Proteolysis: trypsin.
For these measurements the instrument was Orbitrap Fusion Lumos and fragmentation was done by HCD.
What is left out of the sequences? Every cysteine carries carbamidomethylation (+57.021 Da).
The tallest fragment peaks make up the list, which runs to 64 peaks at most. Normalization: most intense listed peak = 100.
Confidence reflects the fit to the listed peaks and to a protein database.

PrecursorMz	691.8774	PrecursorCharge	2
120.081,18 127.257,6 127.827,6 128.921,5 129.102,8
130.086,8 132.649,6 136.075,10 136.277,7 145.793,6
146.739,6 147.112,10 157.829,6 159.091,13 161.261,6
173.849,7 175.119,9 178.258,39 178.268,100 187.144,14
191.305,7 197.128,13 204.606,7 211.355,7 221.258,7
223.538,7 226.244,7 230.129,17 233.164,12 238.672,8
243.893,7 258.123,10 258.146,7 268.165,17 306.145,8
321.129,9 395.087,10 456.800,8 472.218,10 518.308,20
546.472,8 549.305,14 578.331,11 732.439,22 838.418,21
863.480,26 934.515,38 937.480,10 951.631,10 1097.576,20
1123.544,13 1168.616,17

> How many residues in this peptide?
12 residues.

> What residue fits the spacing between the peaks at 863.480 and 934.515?
For a gap of 71.035, the match is alanine (A), with residue mass 71.037.

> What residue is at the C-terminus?
Arginine (R).

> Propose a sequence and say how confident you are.
LTAYAMTIPFVR
Estimated confidence: very high, 99%

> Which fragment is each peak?
immonium F 120.081
immonium Y 136.075
y1 175.119
a2 187.144
b2-H2O 197.128
b3-H2O 268.165
int. AYA 306.145
y4 518.308
y6 732.439
y7 863.480
y8 934.515
y9 1097.576
y10 1168.616

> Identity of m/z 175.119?
m/z 175.119 is identified as y1, representing the last residue (R), charge 1+.